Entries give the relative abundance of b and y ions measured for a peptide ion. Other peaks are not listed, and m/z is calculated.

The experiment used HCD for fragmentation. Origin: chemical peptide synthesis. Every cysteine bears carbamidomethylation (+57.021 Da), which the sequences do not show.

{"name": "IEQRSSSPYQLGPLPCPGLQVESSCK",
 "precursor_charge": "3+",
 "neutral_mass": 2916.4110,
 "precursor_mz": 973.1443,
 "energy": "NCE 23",
 "ms2": [[147.113,4,"y1"],[243.134,3,"b2"],[394.175,4,"y3"],[481.208,10,"y4"],[524.757,3,"b9^2+"],[552.771,18,"y10^2+"],[588.786,35,"b10^2+"],[610.250,8,"y5"],[632.787,3,"y11^2+"],[645.328,19,"b11^2+"],[673.839,35,"b12^2+"],[681.313,98,"y12^2+"],[701.358,5,"b6"],[709.319,6,"y6"],[722.365,26,"b13^2+"],[778.907,28,"b14^2+"],[786.381,33,"y14^2+"],[788.390,24,"b7"],[814.892,30,"y15^2+"],[837.377,10,"y7"],[871.434,13,"y16^2+"],[907.449,7,"b16^2+"],[935.464,6,"y17^2+"],[950.461,3,"y8"],[1007.483,5,"y9"],[1048.506,14,"b9"],[1065.522,5,"y19^2+"],[1104.535,51,"y10"],[1176.564,28,"b10"],[1262.629,4,"b23^2+"],[1264.566,7,"y11"],[1289.648,35,"b11"],[1346.670,40,"b12"],[1361.619,100,"y12"],[1556.807,26,"b14"],[1571.756,15,"y14"],[1628.777,9,"y15"]]}

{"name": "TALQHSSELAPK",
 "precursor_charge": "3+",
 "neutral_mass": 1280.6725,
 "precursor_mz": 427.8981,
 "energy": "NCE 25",
 "ms2": [[147.113,17,"y1"],[173.092,33,"b2"],[244.166,28,"y2"],[286.176,2,"b3"],[315.203,5,"y3"],[363.182,1,"b7^2+"],[434.730,33,"y8^2+"],[484.246,2,"b9^2+"],[498.759,13,"y9^2+"],[551.294,2,"b5"],[555.301,100,"y10^2+"],[557.329,4,"y5"],[590.820,58,"y11^2+"],[644.361,6,"y6"],[731.393,9,"y7"],[868.452,15,"y8"]]}

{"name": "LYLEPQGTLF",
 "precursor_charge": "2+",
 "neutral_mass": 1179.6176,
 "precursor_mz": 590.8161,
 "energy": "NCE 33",
 "ms2": [[166.086,100,"y1"],[277.155,62,"b2"],[279.170,46,"y2"],[390.239,14,"b3"],[519.281,14,"b4"],[662.351,39,"y6"],[902.462,10,"b8"]]}

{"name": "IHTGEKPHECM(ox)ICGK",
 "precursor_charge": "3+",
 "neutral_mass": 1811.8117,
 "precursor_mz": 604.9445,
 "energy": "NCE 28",
 "ms2": [[147.113,3,"y1"],[204.134,5,"y2"],[251.150,64,"b2"],[352.198,7,"b3"],[364.165,7,"y3"],[477.249,2,"y4"],[574.238,4,"y9^2+"],[638.286,4,"y10^2+"],[668.792,2,"b11^2+"],[731.318,19,"y12^2+"],[781.842,100,"y13^2+"],[784.315,5,"y6"],[805.350,2,"b13^2+"],[833.860,2,"b14^2+"],[850.371,4,"y14^2+"],[913.358,2,"y7"],[1147.469,7,"y9"]]}

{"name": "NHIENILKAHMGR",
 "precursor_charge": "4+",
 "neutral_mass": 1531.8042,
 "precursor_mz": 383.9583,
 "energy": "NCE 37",
 "ms2": [[175.119,19,"y1"],[182.094,1,"y3^2+"],[232.140,26,"y2"],[250.624,35,"y4^2+"],[252.109,92,"b2"],[286.142,11,"y5^2+"],[350.190,30,"y6^2+"],[363.181,61,"y3"],[365.193,42,"b3"],[406.732,14,"y7^2+"],[463.274,1,"y8^2+"],[494.236,23,"b4"],[500.240,55,"y4"],[571.277,100,"y5"],[608.279,15,"b5"],[699.372,25,"y6"],[721.363,2,"b6"],[812.456,9,"y7"]]}